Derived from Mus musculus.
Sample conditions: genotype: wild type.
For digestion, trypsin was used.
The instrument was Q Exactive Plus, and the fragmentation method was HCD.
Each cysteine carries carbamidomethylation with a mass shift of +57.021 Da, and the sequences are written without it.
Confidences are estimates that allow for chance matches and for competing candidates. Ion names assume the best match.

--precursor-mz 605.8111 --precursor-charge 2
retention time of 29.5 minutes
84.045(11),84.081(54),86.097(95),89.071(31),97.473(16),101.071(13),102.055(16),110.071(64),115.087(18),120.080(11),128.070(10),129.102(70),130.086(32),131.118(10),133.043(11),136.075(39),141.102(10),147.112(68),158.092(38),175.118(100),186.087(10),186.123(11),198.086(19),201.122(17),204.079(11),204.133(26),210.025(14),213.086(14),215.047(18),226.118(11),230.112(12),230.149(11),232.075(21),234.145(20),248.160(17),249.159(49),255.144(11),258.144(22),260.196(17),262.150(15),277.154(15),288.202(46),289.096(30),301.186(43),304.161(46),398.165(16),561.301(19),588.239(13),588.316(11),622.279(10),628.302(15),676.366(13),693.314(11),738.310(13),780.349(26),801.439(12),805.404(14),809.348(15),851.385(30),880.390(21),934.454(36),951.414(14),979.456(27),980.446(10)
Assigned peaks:
147.11  y1
260.20  y2
801.44  y8
186.09  b2
738.31  b7
809.35  b8
880.39  b9
951.41  b10
129.10  y1-H2O
130.09  y1-NH3
158.09  a2
84.05  immonium E-H2O
84.08  immonium K-NH3
86.10  immonium L/I
101.07  immonium Q
102.06  immonium E
110.07  immonium H
What it could be: {"(+43.01)-AASHEQAAAALK": "very weak, 25%", "none of these": "moderate, 75%"}